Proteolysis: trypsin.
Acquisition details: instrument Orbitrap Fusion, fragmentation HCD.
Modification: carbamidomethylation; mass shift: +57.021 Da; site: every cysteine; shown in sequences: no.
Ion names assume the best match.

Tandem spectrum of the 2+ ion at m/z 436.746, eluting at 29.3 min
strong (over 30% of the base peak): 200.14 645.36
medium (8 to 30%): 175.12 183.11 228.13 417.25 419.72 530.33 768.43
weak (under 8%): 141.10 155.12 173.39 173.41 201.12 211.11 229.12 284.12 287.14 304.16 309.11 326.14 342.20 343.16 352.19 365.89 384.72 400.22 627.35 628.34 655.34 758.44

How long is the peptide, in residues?
Its length is 7 residues.

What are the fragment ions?
645.36 [y5], 200.14 [a2], 530.33 [y4], 228.13 [b2], 417.25 [y3], 175.12 [y1], 304.16 [y2], 758.44 [y6], 343.16 [b3], 201.12 [internal ID-CO], 627.35 [y5-H2O], 229.12 [internal ID], 628.34 [y5-NH3], 287.14 [y2-NH3], 342.20 [internal IDL], 326.14 [b3-NH3], 400.22 [y3-NH3], 211.11 [b2-NH3]

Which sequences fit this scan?
NIDLLER
How sure: 0.99

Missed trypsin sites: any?
It has none.

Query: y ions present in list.
y1, y2, y3, y4, y5 and y6.

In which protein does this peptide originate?
SPBc2 prophage-derived glycosyltransferase SunS (sunS1, A0A0D8FWE2), residues 289 to 295.